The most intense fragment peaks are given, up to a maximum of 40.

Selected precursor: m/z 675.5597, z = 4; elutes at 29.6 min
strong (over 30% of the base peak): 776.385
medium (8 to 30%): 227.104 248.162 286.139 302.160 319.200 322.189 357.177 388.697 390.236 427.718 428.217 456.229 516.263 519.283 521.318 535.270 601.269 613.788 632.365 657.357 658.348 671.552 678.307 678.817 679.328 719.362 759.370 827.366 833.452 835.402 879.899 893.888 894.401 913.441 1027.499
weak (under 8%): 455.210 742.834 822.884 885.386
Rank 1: RRPGGGSGEGWEEESTNHPYH[+57.0215]FR (probable, 90%)
Mods: carbamidomethylation on H21
Elemental formula: C115H163N39O38
Calculated mass: 2698.2021 Da
Matched intensity: 51%
Bonds covered: 11 of 22
Neutral mass: 2698.210 Da
Order not shown by the fragments: R1-E9, W11-E12, S15-T16, F22-R23
Interpreted peaks:
y2	322.189
y5^2+	388.697
b9^2+	427.718
b10^2+	456.229
y3	516.263
b12^2+	613.788
b13^2+	678.307
y4	679.328
b14^2+	742.834
y5-17	759.370
y5	776.385
b17-17^2+	885.386
b17^2+	893.888
b10-17	894.401
y6	913.441
y7	1027.499

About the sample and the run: The sample was prepared from Arabidopsis thaliana. Enzymatic digestion was performed using trypsin. Fragmentation: HCD; instrument: Q Exactive HF.